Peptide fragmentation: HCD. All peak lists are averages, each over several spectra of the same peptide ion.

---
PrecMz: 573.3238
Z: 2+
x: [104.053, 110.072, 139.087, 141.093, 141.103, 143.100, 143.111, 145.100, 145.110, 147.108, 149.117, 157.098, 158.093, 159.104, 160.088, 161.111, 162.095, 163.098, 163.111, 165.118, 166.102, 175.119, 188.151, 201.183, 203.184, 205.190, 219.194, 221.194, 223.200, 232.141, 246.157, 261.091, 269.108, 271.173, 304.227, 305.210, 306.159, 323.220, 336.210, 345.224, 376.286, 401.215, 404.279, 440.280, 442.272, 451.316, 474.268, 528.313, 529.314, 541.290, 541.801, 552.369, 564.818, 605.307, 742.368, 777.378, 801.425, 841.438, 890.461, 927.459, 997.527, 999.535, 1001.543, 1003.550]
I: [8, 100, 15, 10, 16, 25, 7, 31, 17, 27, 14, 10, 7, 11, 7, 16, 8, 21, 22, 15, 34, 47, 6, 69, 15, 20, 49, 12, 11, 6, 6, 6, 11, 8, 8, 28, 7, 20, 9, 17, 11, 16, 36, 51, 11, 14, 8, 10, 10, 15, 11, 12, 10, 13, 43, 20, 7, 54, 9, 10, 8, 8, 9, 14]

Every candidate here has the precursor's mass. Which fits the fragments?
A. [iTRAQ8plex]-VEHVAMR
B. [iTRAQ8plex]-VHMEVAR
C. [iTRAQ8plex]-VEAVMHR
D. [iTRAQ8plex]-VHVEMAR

The peptide is [iTRAQ8plex]-VHMEVAR (B). b and y ions that find a matching peak: 4 for A, 9 for B, 3 for C and 5 for D.

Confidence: 0.99
Peak annotations:
- 104.053: immonium M
- 110.072: immonium H
- 158.093: y(1)-NH3
- 175.119: y(1)
- 246.157: y(2)
- 305.210: tag ion
- 345.224: y(3)
- 376.286: a(1)
- 401.215: b(4)++
- 404.279: b(1)
- 474.268: y(4)
- 564.818: p-NH3++
- 605.307: y(5)
- 742.368: y(6)
- 801.425: b(4)